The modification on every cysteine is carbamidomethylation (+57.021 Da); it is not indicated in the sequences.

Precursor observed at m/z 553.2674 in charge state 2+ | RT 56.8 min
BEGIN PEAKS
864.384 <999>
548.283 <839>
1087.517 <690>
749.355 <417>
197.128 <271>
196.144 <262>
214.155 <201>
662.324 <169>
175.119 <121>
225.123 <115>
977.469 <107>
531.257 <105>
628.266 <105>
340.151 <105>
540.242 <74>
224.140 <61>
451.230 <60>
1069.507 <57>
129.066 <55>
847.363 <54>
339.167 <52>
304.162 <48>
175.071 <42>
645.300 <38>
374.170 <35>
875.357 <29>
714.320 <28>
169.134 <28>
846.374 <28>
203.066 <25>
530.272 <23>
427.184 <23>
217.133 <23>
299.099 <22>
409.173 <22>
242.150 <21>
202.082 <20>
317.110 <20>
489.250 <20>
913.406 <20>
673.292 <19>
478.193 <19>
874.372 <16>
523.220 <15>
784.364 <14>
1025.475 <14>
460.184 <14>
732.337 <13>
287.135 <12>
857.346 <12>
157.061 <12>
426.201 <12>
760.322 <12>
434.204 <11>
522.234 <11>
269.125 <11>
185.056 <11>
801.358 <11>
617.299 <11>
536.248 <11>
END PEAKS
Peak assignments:
y1 175.119
y2 304.162
y3 451.230
y4 548.283
y5 662.324
y6 749.355
y7 864.384
y8 977.469
b2 242.150
y2-NH3 287.135
y3-NH3 434.204
y4-H2O 530.272
y4-NH3 531.257
y5-NH3 645.300
y6-NH3 732.337
y7-H2O 846.374
y7-NH3 847.363
b2-H2O 224.140
b2-NH3 225.123
b3-H2O 339.167
b3-NH3 340.151
b4-H2O 426.201
b4-NH3 427.184
b5-H2O 540.242
b7-H2O 784.364
b8-H2O 913.406
a2 214.155
DS-CO internal 175.071
DS-H2O internal 185.056
SN internal 202.082
DS internal 203.066
DSN-H2O internal 299.099
DSN internal 317.110
PFE internal 374.170
Call: QIDSNPFER
Confidence in the match: high, 99%
Mods: none
Calculated monoisotopic mass: 1104.5200 Da
Explained intensity: 69%
Bonds covered: 8 of 8
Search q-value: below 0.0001
Residues whose order the peaks leave open: none

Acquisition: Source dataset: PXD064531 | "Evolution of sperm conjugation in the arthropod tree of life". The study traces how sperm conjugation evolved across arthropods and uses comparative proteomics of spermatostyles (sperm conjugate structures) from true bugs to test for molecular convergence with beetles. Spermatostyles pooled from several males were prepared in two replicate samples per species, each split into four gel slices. Experimental condition: organism: Cuerna striata; material: spermatostyles (pooled from several males); extract: SDS-PAGE gel slice, in-gel tryptic digest; fraction: gel slice 2. The digestion used trypsin. Acquisition instrument: Orbitrap Fusion Lumos.